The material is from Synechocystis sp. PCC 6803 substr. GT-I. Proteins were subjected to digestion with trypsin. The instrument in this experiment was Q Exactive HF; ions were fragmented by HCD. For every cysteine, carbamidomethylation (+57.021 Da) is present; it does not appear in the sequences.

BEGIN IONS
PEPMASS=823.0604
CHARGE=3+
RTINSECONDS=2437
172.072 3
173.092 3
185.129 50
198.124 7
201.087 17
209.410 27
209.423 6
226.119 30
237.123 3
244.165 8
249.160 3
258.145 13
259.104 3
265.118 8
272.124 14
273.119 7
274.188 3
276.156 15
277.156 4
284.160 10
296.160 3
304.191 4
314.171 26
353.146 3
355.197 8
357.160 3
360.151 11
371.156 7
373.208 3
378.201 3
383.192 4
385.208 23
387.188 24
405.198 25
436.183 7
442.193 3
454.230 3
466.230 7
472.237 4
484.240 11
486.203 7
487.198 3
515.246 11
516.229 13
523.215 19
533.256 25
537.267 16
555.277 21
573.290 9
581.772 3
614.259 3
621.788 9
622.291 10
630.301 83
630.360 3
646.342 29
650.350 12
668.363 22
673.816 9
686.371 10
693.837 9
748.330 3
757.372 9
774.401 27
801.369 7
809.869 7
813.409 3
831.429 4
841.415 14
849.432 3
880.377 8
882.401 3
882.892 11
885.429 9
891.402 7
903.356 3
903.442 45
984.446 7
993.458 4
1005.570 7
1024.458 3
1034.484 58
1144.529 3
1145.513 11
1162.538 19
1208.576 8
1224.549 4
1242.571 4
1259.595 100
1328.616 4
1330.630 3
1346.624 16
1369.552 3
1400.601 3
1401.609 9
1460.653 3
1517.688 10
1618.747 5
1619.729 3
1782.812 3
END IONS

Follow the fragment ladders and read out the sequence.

Converting the precursor at m/z 823.0604 (3+) to neutral mass gives 2466.159 Da.

The y ladder begins at 19.018 (water plus a proton) and is read from the C-terminus:
y2 276.156: +257.138 = possibly E + K, or R + T (order not shown)
y3 405.198: +129.042 = E
y4 533.256: +128.058 = Q
y5 646.342: +113.086 = L/I
y6 774.401: +128.059 = Q
y7 903.442: +129.041 = E
y8 1034.484: +131.042 = M
y9 1162.538: +128.054 = Q
y10 1259.595: +97.057 = P
y11 1346.624: +87.029 = S
y12 1460.653: +114.029 = N
y13 1517.688: +57.035 = G
y14 1618.747: +101.059 = T
Remainder from the last y ion to MH+: 848.42 = an open gap

Series: b; read from: N-terminus; start: a proton (1.007):
b2 185.129: +184.122 = possibly A + L/I (order not shown)
b3 314.171: +129.042 = E
b4 385.208: +71.037 = A
b5 472.237: +87.029 = S
b6 573.290: +101.053 = T
b7 686.371: +113.081 = L/I
b8 849.432: +163.061 = Y
b 1208.576: +359.144 = an open gap

What the steps support is [184.122]EASTLYTGNSPQMEQLQE[257.138]; they leave the rest open. Read L as L or I.

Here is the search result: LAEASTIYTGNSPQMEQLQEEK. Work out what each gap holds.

Gap 184.122 -> LA (184.121)
Gap 257.138 -> EK (257.138)
Peptide mass: 2466.158 Da (calculated).

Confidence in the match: almost certain, 99%
Ions assigned: 172.072: internal GN | 173.092: internal AE-CO | 185.129: b2 | 198.124: internal PQ-CO | 201.087: internal AE | 226.119: internal PQ | 237.123: internal YT-CO | 249.160: internal IY-CO | 258.145: y2-H2O | 259.104: internal GNS | 265.118: internal YT | 272.124: internal AEA | 273.119: internal TGN | 276.156: y2 | 277.156: internal IY | 296.160: b3-H2O | 314.171: b3 | 357.160: internal PQM | 360.151: internal TGNS | 373.208: internal ASTI | 378.201: internal TIY | 385.208: b4 | 387.188: y3-H2O | 405.198: y3 | 436.183: internal YTGN | 454.230: b5-H2O | 472.237: b5 | 486.203: internal PQME | 515.246: y4-H2O | 516.229: y4-NH3 | 533.256: y4 | 555.277: b6-H2O | 573.290: b6 | 581.772: y9(2+) | 614.259: internal PQMEQ | 621.788: y10-NH3(2+) | 622.291: y10-NH3(2+) iso1 | 630.301: y10(2+) | 646.342: y5 | 668.363: b7-H2O | 673.816: y11(2+) | 686.371: b7 | 757.372: y6-NH3 | 774.401: y6 | 809.869: y14(2+) | 831.429: b8-H2O | 849.432: b8 | 882.401: y15-H2O(2+) | 882.892: y15-NH3(2+) | 885.429: y7-H2O | 891.402: y15(2+) | 903.442: y7 | 1034.484: y8 | 1144.529: y9-H2O | 1145.513: y9-NH3 | 1162.538: y9 | 1208.576: b12 | 1242.571: y10-NH3 | 1259.595: y10 | 1328.616: y11-H2O | 1346.624: y11 | 1460.653: y12 | 1517.688: y13 | 1618.747: y14